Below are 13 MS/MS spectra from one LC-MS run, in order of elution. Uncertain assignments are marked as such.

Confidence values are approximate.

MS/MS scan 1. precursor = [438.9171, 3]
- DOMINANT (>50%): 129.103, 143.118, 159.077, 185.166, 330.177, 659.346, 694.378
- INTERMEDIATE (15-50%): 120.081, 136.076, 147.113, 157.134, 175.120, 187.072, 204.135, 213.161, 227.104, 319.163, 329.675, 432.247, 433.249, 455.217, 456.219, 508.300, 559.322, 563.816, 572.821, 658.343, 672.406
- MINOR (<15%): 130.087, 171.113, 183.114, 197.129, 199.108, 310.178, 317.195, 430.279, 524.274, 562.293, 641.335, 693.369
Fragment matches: 175.120 y1, 317.195 y3, 430.279 y4, 559.322 y5, 672.406 y6, 508.300 y10++, 572.821 y11++, 171.113 b2, 563.816 y11-H2O++, 143.118 a2
Shortlist:
1. GLEGGTKIEIAAR [secure]

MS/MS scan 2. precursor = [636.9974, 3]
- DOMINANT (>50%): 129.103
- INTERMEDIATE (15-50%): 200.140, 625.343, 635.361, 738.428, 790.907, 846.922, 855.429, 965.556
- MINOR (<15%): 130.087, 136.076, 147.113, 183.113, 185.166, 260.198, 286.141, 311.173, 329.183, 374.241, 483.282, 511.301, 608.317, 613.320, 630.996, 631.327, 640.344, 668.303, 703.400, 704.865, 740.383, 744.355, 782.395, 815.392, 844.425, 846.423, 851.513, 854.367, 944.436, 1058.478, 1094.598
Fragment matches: 147.113 y1, 260.198 y2, 374.241 y3, 511.301 y4, 625.343 y5, 738.428 y6, 851.513 y7, 965.556 y8, 483.282 y8++, 1094.598 y9, 640.344 y11++, 704.865 y12++, 740.383 y13++, 790.907 y14++, 855.429 y15++, 613.320 y16+++, 200.140 b2, 329.183 b3, 744.355 b7, 815.392 b8, 944.436 b9, 1058.478 b10, 129.103 y1-H2O, 130.087 y1-NH3, 608.317 y5-NH3, 782.395 y14-NH3++, 846.423 y15-H2O++, 846.922 y15-NH3++, 183.113 b2-NH3, 311.173 b3-H2O, 630.996 precursor-H2O+++, 631.327 precursor-NH3+++
Shortlist:
1. AKETAENAENLLNHNLK [secure]

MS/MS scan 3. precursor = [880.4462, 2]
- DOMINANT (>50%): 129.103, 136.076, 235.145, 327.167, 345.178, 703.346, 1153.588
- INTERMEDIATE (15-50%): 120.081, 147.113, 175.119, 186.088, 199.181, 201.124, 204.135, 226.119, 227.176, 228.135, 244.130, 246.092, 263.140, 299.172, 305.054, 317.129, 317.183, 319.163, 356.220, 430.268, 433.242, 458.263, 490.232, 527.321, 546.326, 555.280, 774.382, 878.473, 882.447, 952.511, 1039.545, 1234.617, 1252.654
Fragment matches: 147.113 y1, 433.242 y4, 546.326 y5, 952.511 y9, 1039.545 y10, 1153.588 y11, 263.140 b2, 129.103 y1-H2O, 878.473 y8-NH3, 703.346 b7-H2O, 235.145 a2, 299.172 LNA internal, 345.178 SGSI internal, 136.076 Y immonium
Shortlist:
1. VYSGSINSGSYVLNATK [probable]

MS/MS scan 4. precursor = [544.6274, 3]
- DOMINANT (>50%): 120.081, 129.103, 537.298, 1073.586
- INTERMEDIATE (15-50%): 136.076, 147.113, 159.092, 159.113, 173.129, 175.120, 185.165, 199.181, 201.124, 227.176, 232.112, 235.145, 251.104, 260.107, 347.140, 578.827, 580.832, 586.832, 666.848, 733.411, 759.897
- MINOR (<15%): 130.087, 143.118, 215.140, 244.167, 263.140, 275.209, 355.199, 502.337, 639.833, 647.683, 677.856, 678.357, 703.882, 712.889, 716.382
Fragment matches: 147.113 y1, 275.209 y2, 733.411 y6, 1073.586 y10, 537.298 y10++, 586.832 y11++, 666.848 y12++, 716.382 y13++, 759.897 y14++, 201.124 b2, 129.103 y1-H2O, 130.087 y1-NH3, 173.129 a2, 347.140 SVC[Carbamidomethyl] internal
Shortlist:
1. ISVC[Carbamidomethyl]VPSGVTEVEKK [secure]

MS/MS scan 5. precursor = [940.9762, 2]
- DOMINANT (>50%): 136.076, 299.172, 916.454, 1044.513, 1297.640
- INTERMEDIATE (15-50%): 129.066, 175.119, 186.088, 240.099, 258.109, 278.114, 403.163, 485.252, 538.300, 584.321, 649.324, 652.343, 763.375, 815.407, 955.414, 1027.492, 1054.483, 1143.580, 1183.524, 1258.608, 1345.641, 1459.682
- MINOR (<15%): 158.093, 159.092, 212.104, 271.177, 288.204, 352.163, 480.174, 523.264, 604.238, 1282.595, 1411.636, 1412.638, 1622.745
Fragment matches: 1297.640 y13, 649.324 y13++, 186.088 b2, 299.172 b3, 485.252 b4, 584.321 b5, 158.093 a2, 271.177 a3, 159.092 W immonium
Shortlist:
1. NALWVPGTDHAAISTEAK [probable]
Further peaks fit a co-eluting peptide: GNPTVEVEVTTDDGAYGR (2+, m/z 940.44): 175.119 y1, 523.264 y5, 955.414 y9, 1054.483 y10, 1183.524 y11, 1282.595 y12, 1411.636 y13

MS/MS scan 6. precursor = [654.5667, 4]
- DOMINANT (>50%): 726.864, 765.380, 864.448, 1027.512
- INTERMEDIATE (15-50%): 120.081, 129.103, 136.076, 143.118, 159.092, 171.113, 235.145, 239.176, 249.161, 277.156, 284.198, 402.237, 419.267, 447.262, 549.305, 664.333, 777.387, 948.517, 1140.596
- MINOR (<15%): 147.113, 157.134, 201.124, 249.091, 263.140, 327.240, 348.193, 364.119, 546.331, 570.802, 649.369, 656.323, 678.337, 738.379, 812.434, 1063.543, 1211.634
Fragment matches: 147.113 y1, 678.337 y12++, 726.864 y13++, 777.387 y14++, 263.140 b2, 129.103 y1-H2O, 235.145 a2, 136.076 Y immonium, 159.092 W immonium
Shortlist:
1. VYWEDGAQITPPHDSGIMDEVKK [uncertain]

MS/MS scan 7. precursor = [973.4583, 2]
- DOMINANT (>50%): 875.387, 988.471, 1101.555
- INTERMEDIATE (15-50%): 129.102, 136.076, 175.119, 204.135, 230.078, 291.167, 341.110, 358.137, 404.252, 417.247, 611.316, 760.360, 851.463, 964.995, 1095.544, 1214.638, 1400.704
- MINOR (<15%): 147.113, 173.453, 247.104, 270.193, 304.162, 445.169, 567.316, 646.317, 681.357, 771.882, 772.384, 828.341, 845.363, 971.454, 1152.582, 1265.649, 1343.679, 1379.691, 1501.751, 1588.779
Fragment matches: 175.119 y1, 304.162 y2, 417.247 y3, 646.317 y5, 760.360 y6, 875.387 y7, 988.471 y8, 1101.555 y9, 1214.638 y10, 1343.679 y11, 1400.704 y12, 1501.751 y13, 1588.779 y14, 230.078 b2, 358.137 b3, 445.169 b4, 845.363 b8, 971.454 y8-NH3, 341.110 b3-NH3, 828.341 b8-NH3
Shortlist:
1. DNQSTGELILDNNDLER [secure]
Further peaks fit a co-eluting peptide: RIPEDAANLDGINYLSGK (2+, m/z 973.50): 147.113 y1, 204.135 y2, 270.193 b2, 291.167 y3, 404.252 y4, 567.316 y5, 611.316 b5, 681.357 y6, 851.463 y8, 1095.544 b10, 1265.649 b12, 1379.691 b13

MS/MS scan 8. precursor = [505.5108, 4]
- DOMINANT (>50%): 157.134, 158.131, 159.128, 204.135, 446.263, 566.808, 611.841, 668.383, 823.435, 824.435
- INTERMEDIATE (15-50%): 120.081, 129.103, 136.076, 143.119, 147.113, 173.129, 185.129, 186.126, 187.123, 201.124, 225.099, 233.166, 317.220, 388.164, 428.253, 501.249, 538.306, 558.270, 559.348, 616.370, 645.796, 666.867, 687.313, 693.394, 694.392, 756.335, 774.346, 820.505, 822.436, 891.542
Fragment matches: 147.113 y1, 204.135 y2, 317.220 y3, 446.263 y4, 559.348 y5, 616.370 y6, 566.808 y10++, 666.867 y12++, 225.099 b2, 388.164 b3, 501.249 b4, 558.270 b5, 687.313 b6, 774.346 b7, 645.796 b11++, 129.103 y1-H2O, 186.126 y2-H2O, 428.253 y4-H2O, 756.335 b7-H2O, 136.076 Y immonium
Shortlist:
1. SHYLGESIC[Carbamidomethyl]KDLGIELGK [secure]

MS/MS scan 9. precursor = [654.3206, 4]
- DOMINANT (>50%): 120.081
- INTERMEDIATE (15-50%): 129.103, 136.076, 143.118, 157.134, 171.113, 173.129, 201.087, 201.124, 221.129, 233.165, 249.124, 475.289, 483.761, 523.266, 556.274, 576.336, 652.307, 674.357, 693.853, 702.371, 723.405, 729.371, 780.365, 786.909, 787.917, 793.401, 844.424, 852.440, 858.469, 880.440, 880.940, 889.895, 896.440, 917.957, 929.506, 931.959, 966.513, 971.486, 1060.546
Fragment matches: 475.289 y5, 576.336 y6, 723.405 y7, 786.909 y14++, 844.424 y15++, 917.957 y16++, 523.266 b6, 652.307 b7, 780.365 b8, 889.895 b16++, 129.103 y1-H2O, 201.124 y4-NH3++, 120.081 F immonium, 136.076 Y immonium
Shortlist:
1. TGHGVAEQFDC[Carbamidomethyl]YGKIDIFTGTLGK [probable]

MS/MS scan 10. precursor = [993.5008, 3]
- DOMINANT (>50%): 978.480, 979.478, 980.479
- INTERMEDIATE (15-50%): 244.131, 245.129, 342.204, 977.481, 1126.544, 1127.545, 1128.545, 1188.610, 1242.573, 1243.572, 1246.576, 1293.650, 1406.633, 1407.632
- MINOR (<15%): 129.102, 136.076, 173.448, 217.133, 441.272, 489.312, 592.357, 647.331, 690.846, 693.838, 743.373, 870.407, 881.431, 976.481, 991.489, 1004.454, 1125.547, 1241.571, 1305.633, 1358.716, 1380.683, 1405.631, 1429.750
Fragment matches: 1293.650 y11, 647.331 y11++, 1380.683 y12, 690.846 y12++, 693.838 b14++, 743.373 b15++, 129.102 y1-H2O, 136.076 Y immonium
Shortlist:
1. DGKLQEAWGTGTAAVISPIGELC[Carbamidomethyl]YKGEK [uncertain]

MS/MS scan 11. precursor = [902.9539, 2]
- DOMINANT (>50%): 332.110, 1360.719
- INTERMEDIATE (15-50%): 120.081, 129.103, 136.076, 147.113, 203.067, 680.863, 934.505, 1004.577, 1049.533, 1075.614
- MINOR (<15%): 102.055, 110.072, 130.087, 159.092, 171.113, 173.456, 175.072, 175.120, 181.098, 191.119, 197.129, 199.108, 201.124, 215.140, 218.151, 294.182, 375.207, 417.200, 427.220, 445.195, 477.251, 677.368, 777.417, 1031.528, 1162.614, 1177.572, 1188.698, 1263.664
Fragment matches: 147.113 y1, 218.151 y2, 477.251 y4, 677.368 y6, 934.505 y9, 1049.533 y10, 1162.614 y11, 1263.664 y12, 1360.719 y13, 680.863 y13++, 203.067 b2, 332.110 b3, 445.195 b4, 129.103 y1-H2O, 130.087 y1-NH3, 201.124 y2-NH3, 1031.528 y10-H2O, 175.072 a2, 417.200 a4, 171.113 PT-CO internal, 181.098 PT-H2O internal, 197.129 TL-H2O internal, 199.108 PT internal, 215.140 TL internal, 427.220 PTLD internal, 102.055 E immonium
Shortlist:
1. SDEIPTLDGSISLMQAK [secure]

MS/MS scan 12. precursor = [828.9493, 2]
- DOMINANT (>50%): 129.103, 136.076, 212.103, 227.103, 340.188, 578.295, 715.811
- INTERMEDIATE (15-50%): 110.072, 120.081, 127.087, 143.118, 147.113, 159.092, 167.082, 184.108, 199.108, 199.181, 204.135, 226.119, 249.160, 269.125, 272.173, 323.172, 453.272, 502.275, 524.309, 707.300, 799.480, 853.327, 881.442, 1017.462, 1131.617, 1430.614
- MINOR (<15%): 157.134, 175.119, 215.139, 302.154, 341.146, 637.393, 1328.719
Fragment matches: 175.119 y1, 502.275 y5, 799.480 y8, 1328.719 y13
Shortlist:
1. GTGIADTELALLAGAQR [probable]

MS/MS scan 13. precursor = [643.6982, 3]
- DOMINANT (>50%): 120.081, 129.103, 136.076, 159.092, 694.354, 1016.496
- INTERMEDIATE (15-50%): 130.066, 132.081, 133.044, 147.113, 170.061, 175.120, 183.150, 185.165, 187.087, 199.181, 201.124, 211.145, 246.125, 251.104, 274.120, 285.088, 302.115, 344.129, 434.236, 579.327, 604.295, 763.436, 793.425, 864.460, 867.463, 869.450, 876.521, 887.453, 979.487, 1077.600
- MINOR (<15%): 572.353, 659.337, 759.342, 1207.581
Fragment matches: 147.113 y1, 763.436 y7, 876.521 y8, 869.450 b7, 129.103 y1-H2O, 136.076 Y immonium
Shortlist:
1. RLNDLEQLALSYPGVIK [uncertain]
2. RLNDLEQLALSYPGVLK [uncertain]
These differ only by I and L, which have the same mass.

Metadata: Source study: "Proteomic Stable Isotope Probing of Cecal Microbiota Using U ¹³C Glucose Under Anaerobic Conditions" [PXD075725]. Recorded for this sample: organism: mouse cecal microbiota; treatment: 100% U-13C glucose labelling; medium: deoxygenated M9 medium with 0.3 g/L sodium thioglycolate; setting: anaerobic incubation. The enzyme used for digestion was trypsin. Instrument: Orbitrap Fusion Lumos; fragmentation: HCD.